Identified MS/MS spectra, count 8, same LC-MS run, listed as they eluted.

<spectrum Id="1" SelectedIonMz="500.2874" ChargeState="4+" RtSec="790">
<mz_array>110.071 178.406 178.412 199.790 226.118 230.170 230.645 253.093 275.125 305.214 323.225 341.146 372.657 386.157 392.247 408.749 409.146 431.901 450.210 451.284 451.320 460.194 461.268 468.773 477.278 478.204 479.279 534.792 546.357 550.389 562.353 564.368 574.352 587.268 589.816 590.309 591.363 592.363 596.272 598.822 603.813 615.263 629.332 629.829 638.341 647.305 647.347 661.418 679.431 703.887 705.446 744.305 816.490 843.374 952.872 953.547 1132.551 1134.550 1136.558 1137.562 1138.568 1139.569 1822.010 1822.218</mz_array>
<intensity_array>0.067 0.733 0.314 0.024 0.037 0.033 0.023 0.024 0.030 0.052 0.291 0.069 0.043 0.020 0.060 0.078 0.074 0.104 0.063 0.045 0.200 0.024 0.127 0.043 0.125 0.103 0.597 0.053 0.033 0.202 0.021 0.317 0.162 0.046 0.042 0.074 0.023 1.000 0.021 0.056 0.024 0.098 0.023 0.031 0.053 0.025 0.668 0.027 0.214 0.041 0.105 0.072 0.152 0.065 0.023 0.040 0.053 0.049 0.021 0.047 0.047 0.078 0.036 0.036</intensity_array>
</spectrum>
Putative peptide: [+304.2071]-SSIIPQDHHEVK[+304.2071] (almost certain)
Observed mass: 1997.120 Da
Fragment ions:
110.071	imm. H
226.118	int(PQ)
253.093	int(DH)
275.125	int(HH)
305.214	tag ion
341.146	int(PQD)
392.247	b1
408.749	y4^2
431.901	y8^3
451.284	a2
451.320	y1
461.268	b2-H2O
477.278	y5^2
478.204	int(PQDH)
479.279	b2
534.792	y6^2
550.389	y2
564.368	a3
574.352	b3-H2O
589.816	y7-H2O^2
590.309	y7-NH3^2
592.363	b3
598.822	y7^2
615.263	int(PQDHH)
638.341	y8-H2O^2
647.347	y8^2
661.418	y3-H2O
679.431	y3
703.887	y9^2
705.446	b4
744.305	int(PQDHHE)
816.490	y4
953.547	y5

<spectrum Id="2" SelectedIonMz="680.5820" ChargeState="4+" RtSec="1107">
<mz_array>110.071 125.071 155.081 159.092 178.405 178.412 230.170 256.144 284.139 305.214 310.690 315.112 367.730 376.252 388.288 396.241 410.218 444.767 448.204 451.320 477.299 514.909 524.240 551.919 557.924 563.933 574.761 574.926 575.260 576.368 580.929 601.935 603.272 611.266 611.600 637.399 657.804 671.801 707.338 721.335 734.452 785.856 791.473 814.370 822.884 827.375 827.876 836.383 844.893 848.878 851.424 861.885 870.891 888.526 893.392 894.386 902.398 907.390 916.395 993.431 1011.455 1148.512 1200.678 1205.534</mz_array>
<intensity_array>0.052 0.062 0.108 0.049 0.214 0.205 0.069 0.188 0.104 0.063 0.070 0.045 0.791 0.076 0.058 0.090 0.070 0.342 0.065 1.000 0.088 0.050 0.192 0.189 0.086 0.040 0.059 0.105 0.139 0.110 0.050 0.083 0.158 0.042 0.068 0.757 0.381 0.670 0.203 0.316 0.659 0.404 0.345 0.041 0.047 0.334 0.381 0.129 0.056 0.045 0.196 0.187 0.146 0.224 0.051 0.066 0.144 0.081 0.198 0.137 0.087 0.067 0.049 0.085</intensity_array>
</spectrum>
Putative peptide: [+304.2071]-ATVC[+57.0215]DC[+57.0215]HGHVETC[+57.0215]PGPWK[+304.2071] (almost certain)
Observed mass: 2718.299 Da
Fragment ions:
110.071	imm. H
155.081	int(PG)
159.092	imm. W
256.144	int(PW-CO)
284.139	int(PW)
305.214	tag ion
310.690	y2-NH3^2
315.112	int(C[+57.0215]PG)
367.730	y3^2
376.252	b1
396.241	y4^2
444.767	y5^2
448.204	b9^3
451.320	y1
477.299	b2
524.240	b11^3
557.924	b12^3
574.761	b7^2
576.368	b3
603.272	b8^2
611.266	b13^3
611.600	b13^3+i
637.399	y2
671.801	b9^2
721.335	b10^2
734.452	y3
785.856	b11^2
791.473	y4
827.375	b12-H2O^2
827.876	b12-H2O^2+i
836.383	b12^2
851.424	b5
888.526	y5
907.390	b13-H2O^2
916.395	b13^2
993.431	b15^2
1011.455	b6
1148.512	b7
1205.534	b8

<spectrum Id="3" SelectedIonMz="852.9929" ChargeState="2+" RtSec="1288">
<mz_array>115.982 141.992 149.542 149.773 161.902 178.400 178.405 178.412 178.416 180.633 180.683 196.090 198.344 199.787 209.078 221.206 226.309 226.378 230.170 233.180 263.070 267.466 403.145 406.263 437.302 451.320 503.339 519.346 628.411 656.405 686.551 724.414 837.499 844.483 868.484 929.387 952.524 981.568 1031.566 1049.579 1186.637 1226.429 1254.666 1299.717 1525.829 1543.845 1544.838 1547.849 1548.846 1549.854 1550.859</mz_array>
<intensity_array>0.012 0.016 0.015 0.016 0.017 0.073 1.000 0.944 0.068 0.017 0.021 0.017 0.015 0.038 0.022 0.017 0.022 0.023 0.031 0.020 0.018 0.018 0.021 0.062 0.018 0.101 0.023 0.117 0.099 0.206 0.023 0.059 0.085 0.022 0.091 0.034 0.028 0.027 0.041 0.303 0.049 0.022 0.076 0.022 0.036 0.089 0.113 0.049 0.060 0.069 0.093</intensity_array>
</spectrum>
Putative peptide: [+304.2071]-TLHPDLGTDK[+304.2071] (almost certain)
Observed mass: 1703.971 Da
Fragment ions:
406.263	b1
451.320	y1
519.346	b2
628.411	a3
656.405	b3
724.414	y4
837.499	y5
844.483	p-NH3^2
868.484	b5
952.524	y6
981.568	b6
1031.566	y7-H2O
1049.579	y7
1186.637	y8
1254.666	b9
1299.717	y9

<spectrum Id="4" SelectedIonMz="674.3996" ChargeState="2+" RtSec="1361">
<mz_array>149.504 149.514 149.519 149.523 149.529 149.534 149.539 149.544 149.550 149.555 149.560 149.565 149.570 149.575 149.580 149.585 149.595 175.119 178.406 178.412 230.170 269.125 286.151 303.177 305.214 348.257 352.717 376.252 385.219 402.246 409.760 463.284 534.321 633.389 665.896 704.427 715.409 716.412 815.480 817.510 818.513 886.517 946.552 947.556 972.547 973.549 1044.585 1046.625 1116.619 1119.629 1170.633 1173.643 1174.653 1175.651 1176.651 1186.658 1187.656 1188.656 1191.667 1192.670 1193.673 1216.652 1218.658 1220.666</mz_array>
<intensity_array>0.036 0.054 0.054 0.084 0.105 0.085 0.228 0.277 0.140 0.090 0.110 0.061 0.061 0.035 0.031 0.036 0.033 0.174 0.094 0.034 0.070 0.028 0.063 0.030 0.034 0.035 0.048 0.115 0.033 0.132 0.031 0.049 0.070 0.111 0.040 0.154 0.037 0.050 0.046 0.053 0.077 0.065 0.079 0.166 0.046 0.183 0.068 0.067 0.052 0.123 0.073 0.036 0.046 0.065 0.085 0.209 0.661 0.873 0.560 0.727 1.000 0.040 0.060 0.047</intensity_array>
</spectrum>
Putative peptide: [+304.2071]-ASAVALEVQR (highly likely)
Observed mass: 1346.785 Da
Fragment ions:
175.119	y1
286.151	y2-NH3
303.177	y2
305.214	tag ion
348.257	a1
376.252	b1
385.219	y3-NH3
402.246	y3
463.284	b2
534.321	b3
633.389	b4
704.427	b5
715.409	y6
817.510	b6
946.552	b7
972.547	y9

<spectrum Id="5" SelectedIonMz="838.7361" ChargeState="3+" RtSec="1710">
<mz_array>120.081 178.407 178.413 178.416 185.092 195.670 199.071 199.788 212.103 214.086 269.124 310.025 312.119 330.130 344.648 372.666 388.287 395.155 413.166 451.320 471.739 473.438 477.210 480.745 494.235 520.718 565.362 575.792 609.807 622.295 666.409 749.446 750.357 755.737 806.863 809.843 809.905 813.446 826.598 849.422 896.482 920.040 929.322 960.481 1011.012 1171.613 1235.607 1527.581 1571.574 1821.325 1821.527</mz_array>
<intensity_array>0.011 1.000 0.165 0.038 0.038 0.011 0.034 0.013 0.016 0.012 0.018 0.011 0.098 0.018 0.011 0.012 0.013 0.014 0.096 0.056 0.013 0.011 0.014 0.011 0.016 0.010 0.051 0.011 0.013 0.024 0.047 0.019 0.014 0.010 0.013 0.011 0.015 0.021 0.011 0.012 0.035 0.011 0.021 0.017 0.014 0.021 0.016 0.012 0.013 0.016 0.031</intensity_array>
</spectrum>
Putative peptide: [+42.0106]-ADTTPNGPQGAGAVQFM[+15.9949]M[+15.9949]TNK[+304.2071] (highly likely)
Observed mass: 2513.186 Da
Fragment ions:
120.081	imm. F
269.124	int(PNG)
312.119	b3-H2O
330.130	b3
413.166	b4-H2O
451.320	y1
471.739	y5-H2O^2
480.745	y5^2
494.235	int(PNGPQ)
565.362	y2
666.409	y3
749.446	y4-CH4SO
813.446	y4
896.482	y5-CH4SO
960.481	y5
1171.613	y7-CH4SO
1235.607	y7

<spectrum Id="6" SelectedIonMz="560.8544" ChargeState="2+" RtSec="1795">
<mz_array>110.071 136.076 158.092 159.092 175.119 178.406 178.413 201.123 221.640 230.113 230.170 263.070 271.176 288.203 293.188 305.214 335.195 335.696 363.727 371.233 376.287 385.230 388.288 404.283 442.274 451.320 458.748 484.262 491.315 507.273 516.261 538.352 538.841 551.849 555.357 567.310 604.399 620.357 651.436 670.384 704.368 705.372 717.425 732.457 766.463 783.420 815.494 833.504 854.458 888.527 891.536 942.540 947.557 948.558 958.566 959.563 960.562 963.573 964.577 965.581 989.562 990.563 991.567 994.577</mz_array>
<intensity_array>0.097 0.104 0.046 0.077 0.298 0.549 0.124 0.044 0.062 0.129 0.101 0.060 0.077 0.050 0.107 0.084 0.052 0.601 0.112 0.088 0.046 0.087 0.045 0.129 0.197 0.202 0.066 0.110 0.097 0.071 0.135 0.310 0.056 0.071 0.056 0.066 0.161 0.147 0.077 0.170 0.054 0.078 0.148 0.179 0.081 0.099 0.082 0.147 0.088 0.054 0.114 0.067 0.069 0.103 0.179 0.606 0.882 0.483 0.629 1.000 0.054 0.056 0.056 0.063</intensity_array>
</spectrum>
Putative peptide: [+304.2071]-VSLQTLR (almost certain)
Observed mass: 1119.694 Da
Fragment ions:
158.092	y1-NH3
175.119	y1
271.176	y2-NH3
288.203	y2
305.214	tag ion
376.287	a1
404.283	b1
491.315	b2
551.849	p-H2O^2
604.399	b3
717.425	y6
732.457	b4
815.494	b5-H2O
833.504	b5

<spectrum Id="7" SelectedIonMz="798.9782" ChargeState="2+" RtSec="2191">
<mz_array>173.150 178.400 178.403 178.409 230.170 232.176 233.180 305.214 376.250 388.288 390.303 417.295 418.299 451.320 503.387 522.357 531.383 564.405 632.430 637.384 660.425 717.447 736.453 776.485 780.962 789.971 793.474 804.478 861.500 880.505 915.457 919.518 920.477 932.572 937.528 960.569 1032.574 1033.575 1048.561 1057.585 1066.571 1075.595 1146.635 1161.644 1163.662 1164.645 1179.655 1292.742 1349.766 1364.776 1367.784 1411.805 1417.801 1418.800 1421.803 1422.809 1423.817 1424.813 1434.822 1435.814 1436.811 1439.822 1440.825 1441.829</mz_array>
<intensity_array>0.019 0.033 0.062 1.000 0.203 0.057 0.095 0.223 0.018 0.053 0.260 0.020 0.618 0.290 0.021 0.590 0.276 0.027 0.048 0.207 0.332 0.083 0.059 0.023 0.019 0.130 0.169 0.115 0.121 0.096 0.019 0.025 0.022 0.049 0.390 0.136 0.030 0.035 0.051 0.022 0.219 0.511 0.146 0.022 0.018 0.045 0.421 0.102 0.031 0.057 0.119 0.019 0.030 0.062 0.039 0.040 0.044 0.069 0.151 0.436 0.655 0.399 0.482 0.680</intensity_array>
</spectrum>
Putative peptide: [+304.2071]-ILEGSGVDAK[+304.2071] (almost certain)
Observed mass: 1595.942 Da
Fragment ions:
305.214	tag ion
390.303	a1
418.299	b1
451.320	y1
503.387	a2
522.357	y2
531.383	b2
632.430	a3
637.384	y3
660.425	b3
717.447	b4
736.453	y4
776.485	a5
789.971	p-H2O^2
793.474	y5
804.478	b5
861.500	b6
880.505	y6
919.518	y7-H2O
932.572	a7
937.528	y7
960.569	b7
1048.561	y8-H2O
1057.585	b8-H2O
1066.571	y8
1075.595	b8
1146.635	b9
1161.644	y9-H2O
1179.655	y9

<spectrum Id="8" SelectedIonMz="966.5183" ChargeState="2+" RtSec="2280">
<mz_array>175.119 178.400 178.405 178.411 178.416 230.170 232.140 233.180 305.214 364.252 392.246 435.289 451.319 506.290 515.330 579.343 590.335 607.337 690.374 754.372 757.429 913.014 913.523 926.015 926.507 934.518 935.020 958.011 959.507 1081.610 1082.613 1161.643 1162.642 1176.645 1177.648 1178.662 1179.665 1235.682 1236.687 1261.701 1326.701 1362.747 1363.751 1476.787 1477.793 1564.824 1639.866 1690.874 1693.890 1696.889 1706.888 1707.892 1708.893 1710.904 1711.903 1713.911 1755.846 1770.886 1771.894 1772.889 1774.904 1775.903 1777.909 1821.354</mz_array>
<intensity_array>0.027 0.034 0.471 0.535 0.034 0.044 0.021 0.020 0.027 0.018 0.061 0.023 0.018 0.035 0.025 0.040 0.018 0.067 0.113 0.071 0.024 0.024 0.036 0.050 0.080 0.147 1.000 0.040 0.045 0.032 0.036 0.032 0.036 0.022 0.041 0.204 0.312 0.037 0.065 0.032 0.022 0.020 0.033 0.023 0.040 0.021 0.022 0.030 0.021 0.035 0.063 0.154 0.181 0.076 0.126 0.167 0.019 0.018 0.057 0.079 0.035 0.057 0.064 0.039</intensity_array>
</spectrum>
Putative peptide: [+304.2071]-SNTM[+15.9949]PPNLGNAGLLGR (highly likely)
Observed mass: 1931.022 Da
Fragment ions:
175.119	y1
232.140	y2
305.214	tag ion
364.252	a1
392.246	b1
506.290	b2
515.330	y5
579.343	a3
607.337	b3
690.374	b4-CH4SO
754.372	b4
757.429	y8
934.518	p-CH4SO^2
958.011	p-NH3^2
1081.610	y11
1082.613	y11+i
1161.643	y12-NH3
1162.642	y12-NH3+i
1178.662	y12
1261.701	y13-CH4SO
1362.747	y14-CH4SO
1476.787	y15-CH4SO
1477.793	y15-CH4SO+i

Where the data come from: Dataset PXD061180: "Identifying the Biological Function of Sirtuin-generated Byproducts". Organism of origin: Homo sapiens. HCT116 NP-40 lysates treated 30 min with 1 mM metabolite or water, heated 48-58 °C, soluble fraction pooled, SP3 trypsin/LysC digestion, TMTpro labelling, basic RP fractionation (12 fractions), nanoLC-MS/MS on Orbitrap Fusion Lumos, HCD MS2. Sample conditions: strain: HCT116; material: cell lysate; extract: soluble fraction after 48-58 °C heat gradient; multiplexed treatments: water control, O-acetyl-ADP-ribose, ADP-ribose, nicotinamide, NAD, AMP (1 mM each). Cleavage enzyme: trypsin. Recorded with HCD fragmentation (instrument: Orbitrap Fusion Lumos).